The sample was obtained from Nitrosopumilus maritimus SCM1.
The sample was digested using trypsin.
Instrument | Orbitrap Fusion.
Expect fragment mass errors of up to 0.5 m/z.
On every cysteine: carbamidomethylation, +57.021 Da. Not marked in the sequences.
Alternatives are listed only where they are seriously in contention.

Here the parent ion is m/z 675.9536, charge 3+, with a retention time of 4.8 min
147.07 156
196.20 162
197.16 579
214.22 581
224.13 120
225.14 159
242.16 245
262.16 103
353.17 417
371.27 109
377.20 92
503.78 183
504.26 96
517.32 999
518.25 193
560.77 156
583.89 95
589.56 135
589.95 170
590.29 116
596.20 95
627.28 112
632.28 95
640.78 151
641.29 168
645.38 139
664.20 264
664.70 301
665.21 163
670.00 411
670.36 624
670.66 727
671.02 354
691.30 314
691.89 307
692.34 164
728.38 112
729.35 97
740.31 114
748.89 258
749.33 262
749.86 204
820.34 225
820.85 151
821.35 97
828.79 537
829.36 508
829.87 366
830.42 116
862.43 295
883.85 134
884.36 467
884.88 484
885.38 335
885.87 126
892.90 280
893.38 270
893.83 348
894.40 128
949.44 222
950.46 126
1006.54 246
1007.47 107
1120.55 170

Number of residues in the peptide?
Number of residues: 18.

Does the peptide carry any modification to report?
No, nothing to report.

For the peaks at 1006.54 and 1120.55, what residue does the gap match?
Observed 114.01, residue mass 114.04, matched to asparagine (N).

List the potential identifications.
QIQCDTCNGSGCKPGTDK
How sure: near certain, 99%
Other contenders: -

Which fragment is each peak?
y(1) 147.07, y(2) 262.16, y(5) 517.32, y(8) 862.43, y(10) 1006.54, y(10)²⁺ 503.78, y(11) 1120.55, y(11)²⁺ 560.77, y(12)²⁺ 640.78, y(14)²⁺ 748.89, y(15)²⁺ 828.79, y(16)²⁺ 892.90, b(2) 242.16, b(2)-H2O 224.13, b(2)-NH3 225.14, b(6)-H2O 728.38, a(2) 214.22, b(5)-H2O or y(6)-H2O 627.28, y(6) or b(5) 645.38, y(13)²⁺ or b(12)²⁺ 691.30, y(9) or y(17)²⁺ 949.44, p-H2O³⁺ 670.36, y(5)+i 518.25, y(10)+i 1007.47